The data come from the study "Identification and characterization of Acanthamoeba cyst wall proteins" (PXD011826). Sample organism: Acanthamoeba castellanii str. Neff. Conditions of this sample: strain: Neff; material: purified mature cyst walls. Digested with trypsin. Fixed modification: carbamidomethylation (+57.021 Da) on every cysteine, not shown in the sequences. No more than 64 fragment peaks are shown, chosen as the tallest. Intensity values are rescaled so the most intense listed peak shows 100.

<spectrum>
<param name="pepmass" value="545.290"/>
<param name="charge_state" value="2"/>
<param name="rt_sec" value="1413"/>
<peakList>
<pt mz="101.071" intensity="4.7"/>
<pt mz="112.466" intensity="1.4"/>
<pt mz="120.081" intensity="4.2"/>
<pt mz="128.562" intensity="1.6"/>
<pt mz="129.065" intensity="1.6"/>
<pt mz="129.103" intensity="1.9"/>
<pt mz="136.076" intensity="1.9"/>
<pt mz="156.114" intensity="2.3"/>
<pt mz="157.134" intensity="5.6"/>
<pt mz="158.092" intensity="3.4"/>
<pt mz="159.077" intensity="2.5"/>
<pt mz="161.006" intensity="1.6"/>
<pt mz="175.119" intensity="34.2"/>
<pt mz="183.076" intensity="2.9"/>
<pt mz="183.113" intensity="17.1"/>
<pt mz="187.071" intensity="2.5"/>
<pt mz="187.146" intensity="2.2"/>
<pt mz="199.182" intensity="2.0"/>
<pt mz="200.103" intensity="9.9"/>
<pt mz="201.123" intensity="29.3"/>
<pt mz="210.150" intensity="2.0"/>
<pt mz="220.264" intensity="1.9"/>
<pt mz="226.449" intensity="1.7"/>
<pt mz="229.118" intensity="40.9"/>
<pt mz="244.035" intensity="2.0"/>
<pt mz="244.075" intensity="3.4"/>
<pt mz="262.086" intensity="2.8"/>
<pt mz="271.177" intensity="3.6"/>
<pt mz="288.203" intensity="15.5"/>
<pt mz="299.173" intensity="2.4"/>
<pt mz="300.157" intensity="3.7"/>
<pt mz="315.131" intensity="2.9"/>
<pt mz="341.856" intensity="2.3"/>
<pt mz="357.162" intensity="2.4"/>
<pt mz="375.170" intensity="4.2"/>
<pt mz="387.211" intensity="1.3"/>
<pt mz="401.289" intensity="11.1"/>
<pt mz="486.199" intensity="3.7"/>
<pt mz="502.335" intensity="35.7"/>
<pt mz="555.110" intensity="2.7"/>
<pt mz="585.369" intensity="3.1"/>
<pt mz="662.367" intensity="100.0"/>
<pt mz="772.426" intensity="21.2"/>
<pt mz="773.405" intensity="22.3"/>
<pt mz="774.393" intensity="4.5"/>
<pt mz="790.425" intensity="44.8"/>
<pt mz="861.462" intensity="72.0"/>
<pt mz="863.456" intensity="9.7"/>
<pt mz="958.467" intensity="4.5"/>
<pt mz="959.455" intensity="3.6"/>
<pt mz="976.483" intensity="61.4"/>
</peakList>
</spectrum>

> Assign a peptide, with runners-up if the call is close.
LDAQCTLLR
P(correct): 99%

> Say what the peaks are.
- y5, 662.367
- y7, 861.462
- y8, 976.483
- y6, 790.425
- b2, 229.118
- y4, 502.335
- y1, 175.119
- a2, 201.123
- y6-NH3, 773.405
- y2, 288.203
- y3, 401.289
- internal AQ, 200.103
- imm(Q), 101.071
- internal CTL, 375.170
- b3, 300.157
- y2-NH3, 271.177
- y8-NH3, 959.455
- y1-NH3, 158.092
- internal CT-H2O, 244.075
- internal DAQ, 315.131
- internal CT, 262.086
- internal DA-CO, 159.077
- internal DA, 187.071
- internal CTL-H2O, 357.162

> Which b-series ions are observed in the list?
b2 and b3.

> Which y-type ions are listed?
y1, y2, y3, y4, y5, y6, y7 and y8.

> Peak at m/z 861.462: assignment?
The peak at m/z 861.462 is y7: the last 7 residues (AQCTLLR), charge 1+.